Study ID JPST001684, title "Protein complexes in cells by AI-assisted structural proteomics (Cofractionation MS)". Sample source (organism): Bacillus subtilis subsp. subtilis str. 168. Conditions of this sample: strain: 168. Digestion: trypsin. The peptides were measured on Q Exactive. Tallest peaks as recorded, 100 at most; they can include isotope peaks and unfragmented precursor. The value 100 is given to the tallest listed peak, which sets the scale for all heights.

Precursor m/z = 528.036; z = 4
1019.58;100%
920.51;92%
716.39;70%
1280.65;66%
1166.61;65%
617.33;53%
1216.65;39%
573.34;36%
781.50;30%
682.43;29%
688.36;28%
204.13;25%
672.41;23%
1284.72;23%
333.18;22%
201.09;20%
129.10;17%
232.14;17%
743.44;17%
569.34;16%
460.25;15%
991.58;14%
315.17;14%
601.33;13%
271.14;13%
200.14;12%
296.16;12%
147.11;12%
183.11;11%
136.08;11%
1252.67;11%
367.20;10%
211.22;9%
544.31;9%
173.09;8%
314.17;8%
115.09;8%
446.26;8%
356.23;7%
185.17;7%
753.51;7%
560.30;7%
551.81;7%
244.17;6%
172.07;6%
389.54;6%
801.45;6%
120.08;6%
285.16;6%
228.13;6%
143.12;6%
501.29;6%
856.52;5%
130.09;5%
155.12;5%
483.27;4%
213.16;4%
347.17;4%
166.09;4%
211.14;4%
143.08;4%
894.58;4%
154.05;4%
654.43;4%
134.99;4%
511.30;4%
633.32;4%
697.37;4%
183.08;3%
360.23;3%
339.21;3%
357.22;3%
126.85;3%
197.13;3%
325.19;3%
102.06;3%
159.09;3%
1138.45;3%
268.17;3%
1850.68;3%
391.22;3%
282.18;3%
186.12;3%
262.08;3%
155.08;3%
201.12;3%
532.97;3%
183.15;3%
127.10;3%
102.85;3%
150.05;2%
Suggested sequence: RPRPNVAEVM(ox)NIVGNIEGK - 0.99
Modifications: oxidation on M10
Chemical formula: C89H153N29O28S
Intensity explained: 63%
Bonds covered: 11 of 18
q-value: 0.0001
Protein match: Ribose-phosphate pyrophosphokinase (prs, P14193)
Taxon: Bacillus subtilis
Residues whose order the peaks leave open: R1-E8
Assigned peaks: 102.06 (Imm-E), 129.10 (y_1-H2O), 130.09 (y_1-NH3), 147.11 (y_1), 172.07 (GN internal), 173.09 (AE-CO internal), 183.08 (AE-H2O internal), 185.17 (IV-CO internal), 186.12 (y_2-H2O), 200.14 (NI-CO internal), 201.09 (AE internal), 204.13 (y_2), 213.16 (IV internal), 228.13 (NI internal), 262.08 (M(ox)N internal), 271.14 (VGN internal), 285.16 (NVA internal), 315.17 (y_3-H2O), 333.18 (y_3), 389.54 (b_10 3+), 446.26 (y_4), 501.29 (b_9-H2O 2+), 560.30 (y_5), 617.33 (y_6), 688.36 (b_12-H2O 2+), 697.37 (b_12 2+), 716.39 (y_7), 920.51 (b_8), 991.58 (a_9), 1019.58 (b_9), 1166.61 (b_10), 1216.65 (b_11-CH4SO), 1252.67 (a_11), 1280.65 (b_11)